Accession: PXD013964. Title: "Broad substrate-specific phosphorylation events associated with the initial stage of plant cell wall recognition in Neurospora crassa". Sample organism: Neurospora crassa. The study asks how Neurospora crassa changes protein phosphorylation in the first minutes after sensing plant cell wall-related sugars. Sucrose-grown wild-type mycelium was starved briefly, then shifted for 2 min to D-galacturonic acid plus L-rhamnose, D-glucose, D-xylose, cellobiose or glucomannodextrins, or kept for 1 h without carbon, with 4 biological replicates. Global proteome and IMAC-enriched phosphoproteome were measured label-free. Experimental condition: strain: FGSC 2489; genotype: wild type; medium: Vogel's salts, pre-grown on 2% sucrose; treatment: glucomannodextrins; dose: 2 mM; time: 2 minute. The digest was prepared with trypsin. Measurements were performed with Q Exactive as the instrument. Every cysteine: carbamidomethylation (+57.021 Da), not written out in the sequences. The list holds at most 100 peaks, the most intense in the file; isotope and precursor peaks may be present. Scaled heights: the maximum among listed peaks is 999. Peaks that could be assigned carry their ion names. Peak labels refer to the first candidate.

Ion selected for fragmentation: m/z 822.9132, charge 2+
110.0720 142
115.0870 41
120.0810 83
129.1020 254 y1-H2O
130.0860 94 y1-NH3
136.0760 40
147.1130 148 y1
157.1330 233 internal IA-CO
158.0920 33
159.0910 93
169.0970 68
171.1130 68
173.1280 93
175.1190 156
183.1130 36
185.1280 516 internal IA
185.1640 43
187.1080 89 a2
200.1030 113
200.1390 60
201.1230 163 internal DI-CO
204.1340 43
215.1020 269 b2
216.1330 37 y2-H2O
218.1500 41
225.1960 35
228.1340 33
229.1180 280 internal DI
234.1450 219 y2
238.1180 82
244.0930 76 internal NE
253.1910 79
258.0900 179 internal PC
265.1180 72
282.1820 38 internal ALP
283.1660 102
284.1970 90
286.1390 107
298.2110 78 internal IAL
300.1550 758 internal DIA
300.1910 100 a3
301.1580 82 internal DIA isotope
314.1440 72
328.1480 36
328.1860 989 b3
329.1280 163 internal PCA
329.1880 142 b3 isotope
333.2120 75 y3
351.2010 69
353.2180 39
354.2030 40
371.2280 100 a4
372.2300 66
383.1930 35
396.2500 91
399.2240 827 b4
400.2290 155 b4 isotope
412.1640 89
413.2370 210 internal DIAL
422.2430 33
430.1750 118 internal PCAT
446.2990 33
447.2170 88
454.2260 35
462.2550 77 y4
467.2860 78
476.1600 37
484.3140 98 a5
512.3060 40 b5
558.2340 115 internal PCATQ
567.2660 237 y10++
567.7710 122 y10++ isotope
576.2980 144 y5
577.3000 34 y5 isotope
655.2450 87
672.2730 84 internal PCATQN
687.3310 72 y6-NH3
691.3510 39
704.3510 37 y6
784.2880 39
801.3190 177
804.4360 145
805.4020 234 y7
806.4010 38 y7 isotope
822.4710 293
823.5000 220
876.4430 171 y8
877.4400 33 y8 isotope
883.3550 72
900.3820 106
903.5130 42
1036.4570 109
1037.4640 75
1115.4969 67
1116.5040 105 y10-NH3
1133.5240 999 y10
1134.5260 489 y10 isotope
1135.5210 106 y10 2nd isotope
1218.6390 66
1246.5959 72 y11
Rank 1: VDIALPCATQNEVSK (confident, 99%)
Calculated monoisotopic mass: 1643.8189 Da | Error: -4.3 ppm | Matched intensity: 70% | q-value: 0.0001 | Order taken from the database: V1-D2, P6-C7